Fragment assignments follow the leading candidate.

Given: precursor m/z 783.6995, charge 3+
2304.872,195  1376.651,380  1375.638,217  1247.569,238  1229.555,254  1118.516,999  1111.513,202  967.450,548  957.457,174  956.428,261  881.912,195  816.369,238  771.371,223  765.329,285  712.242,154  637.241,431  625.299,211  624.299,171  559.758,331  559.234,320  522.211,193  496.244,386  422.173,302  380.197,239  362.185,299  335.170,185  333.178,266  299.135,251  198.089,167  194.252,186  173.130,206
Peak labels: 333.178 = y3 +ADK, 496.244 = y4 +Y, 624.299 = y5 +Q, 771.371 = y6 +F, 1118.516 = y9 +PSY, 559.758 = y9²⁺, 1247.569 = y10 +E, 1375.638 = y11 +K, 881.912 = y14²⁺ +C(+57.02)NI, 967.450 = y16²⁺ +GN, 1229.555 = y10-H2O, 198.089 = b2-H2O, 299.135 = b3-H2O, 956.428 = b9-H2O
Putative peptide: QSTVGNC(+57.02)NIKEPSYFQYADK
ID confidence: 0.90
Mods: carbamidomethylation on C7

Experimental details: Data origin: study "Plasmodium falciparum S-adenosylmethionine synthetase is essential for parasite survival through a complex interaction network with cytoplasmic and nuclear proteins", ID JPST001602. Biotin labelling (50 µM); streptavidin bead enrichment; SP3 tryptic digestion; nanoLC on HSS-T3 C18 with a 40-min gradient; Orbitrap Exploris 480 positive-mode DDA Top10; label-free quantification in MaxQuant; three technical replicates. Experimental condition: organism: Plasmodium falciparum; strain: NF54; extract: streptavidin pull-down of biotinylated proteins; method: nanoLC-MS/MS Orbitrap Exploris 480 DDA positive mode. The digesting enzyme was trypsin. For these spectra the fragmentation method was HCD.